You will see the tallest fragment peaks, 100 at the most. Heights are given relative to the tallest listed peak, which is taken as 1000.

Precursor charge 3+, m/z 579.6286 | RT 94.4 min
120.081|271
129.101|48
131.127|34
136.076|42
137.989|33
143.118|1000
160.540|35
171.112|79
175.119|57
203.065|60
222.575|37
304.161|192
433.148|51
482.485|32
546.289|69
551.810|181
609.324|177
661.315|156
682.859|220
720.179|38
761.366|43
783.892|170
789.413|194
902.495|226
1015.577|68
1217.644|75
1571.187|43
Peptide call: GISDFN(deam)SILKDIEER (prob. 99%)
Formula: C75H121N19O28
Precursor mass error: +0.6 ppm
Explained intensity: 88%
Cleavages seen: 11 of 14
Observed mass: 1735.864 Da
Residues the ladder does not order: G1-I2, S3-D4, I12-E13
Fragment ions: 120.081 is immonium F, 143.118 is a2, 171.112 is b2, 175.119 is y1, 203.065 is int(SD), 304.161 is y2, 546.289 is y4, 551.810 is y9++, 609.324 is y10++, 661.315 is y5, 682.859 is y11++, 783.892 is y13++, 789.413 is y6, 902.495 is y7, 1015.577 is y8, 1217.644 is y10

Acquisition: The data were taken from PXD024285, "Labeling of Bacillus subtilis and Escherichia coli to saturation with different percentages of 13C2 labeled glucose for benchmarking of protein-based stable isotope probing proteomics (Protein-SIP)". The study's record names Escherichia coli and Bacillus subtilis subsp. subtilis 6051-HGW. Conditions of this sample: strain: ATCC 6051; material: cells; medium: Bacillus minimal medium with glucose; treatment: glucose-2-13C labeling; dose: 0% 13C2 glucose (natural abundance). Enzyme used for proteolysis: trypsin. Acquisition details: instrument Q Exactive Plus, fragmentation HCD.